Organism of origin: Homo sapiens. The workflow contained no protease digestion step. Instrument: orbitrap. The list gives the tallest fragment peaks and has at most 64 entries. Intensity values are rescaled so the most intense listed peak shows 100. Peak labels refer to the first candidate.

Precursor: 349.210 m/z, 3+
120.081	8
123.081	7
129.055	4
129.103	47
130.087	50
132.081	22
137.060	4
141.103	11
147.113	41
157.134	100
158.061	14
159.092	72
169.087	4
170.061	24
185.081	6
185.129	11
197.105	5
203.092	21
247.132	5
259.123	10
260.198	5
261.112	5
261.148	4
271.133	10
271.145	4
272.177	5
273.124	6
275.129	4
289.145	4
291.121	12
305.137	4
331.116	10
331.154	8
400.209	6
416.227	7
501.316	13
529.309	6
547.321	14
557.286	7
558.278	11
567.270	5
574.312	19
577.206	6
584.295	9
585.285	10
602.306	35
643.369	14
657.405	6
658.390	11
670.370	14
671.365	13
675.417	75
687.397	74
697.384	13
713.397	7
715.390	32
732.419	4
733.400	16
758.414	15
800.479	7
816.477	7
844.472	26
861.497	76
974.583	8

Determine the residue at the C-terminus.
Lysine (K)

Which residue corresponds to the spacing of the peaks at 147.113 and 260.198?
The gap equals 113.085 and corresponds to leucine or isoleucine (L/I), which has a residue mass of 113.084.

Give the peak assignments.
{"157.134": "a2", "861.497": "y7", "675.417": "y6", "159.092": "W immonium", "130.087": "y1-NH3", "129.103": "y1-H2O", "147.113": "y1", "844.472": "y7-NH3", "658.390": "y6-NH3", "185.129": "b2", "974.583": "y8", "416.227": "int(GRTT)", "400.209": "int(WGR)", "657.405": "y6-H2O", "260.198": "y2"}

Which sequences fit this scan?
{"ALWGRTTLK": "confident"}

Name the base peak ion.
mz=157.134; ion=a2; description=the first 2 residues (AL), charge 1+, minus CO

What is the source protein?
Small ribosomal subunit protein mS29 (DAP3, P51398), residues 267 to 275.

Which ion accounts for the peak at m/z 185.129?
The identity of the m/z 185.129 peak is b2: the first 2 residues (AL), charge 1+.